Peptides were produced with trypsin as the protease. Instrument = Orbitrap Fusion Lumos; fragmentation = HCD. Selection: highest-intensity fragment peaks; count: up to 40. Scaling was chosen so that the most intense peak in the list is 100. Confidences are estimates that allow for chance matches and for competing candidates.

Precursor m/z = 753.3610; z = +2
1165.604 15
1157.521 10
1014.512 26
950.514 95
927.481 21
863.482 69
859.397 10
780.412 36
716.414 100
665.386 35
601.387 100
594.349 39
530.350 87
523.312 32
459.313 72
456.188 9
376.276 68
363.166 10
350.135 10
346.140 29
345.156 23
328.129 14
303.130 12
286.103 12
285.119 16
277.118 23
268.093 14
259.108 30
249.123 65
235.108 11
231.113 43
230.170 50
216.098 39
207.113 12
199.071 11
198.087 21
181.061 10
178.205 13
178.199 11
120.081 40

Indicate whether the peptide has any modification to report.
Yes, the peptide bears oxidation on M10 and a TMT 6/10/11-plex tag on K11.

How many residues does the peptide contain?
11 residues long.

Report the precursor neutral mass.
1504.707 Da [(m/z − 1.00728) × 2].

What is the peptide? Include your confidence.
EFSQSFDAAM[Oxidation]K[TMT6plex] (prob. 99%)

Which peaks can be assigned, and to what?
  120.081 immonium F
  230.170 intact tag
  249.123 a2
  259.108 b2-H2O
  277.118 b2
  285.119 internal-SQS-H2O
  303.130 internal-SQS
  345.156 internal-FSQ-H2O
  346.140 b3-H2O
  350.135 internal-SFD
  363.166 internal-FSQ
  376.276 y1
  459.313 y2-CH4SO
  523.312 y2
  530.350 y3-CH4SO
  594.349 y3
  601.387 y4-CH4SO
  665.386 y4
  716.414 y5-CH4SO
  780.412 y5
  863.482 y6-CH4SO
  927.481 y6
  950.514 y7-CH4SO
  1014.512 y7
  1165.604 y9-CH4SO